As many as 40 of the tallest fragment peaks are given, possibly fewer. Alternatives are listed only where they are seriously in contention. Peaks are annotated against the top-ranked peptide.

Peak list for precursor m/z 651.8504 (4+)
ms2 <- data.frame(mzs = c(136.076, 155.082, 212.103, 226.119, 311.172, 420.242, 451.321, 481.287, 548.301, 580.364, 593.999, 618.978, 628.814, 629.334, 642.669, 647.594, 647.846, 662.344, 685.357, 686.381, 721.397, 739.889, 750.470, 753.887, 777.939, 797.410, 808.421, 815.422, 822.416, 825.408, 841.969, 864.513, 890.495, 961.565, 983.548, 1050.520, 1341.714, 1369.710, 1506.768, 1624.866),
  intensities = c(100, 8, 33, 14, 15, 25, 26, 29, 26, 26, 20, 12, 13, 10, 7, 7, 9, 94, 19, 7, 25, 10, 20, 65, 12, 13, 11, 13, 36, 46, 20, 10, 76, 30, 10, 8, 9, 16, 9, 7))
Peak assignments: none made
Proposed peptides: unidentified

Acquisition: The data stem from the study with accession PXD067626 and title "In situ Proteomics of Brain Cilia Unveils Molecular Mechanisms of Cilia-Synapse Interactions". This one is from Mus musculus. Conditions of this sample: extract: streptavidin-enriched biotinylated proteins; fraction: fraction 6. The peptides result from digestion with trypsin. Fragmentation mode: HCD.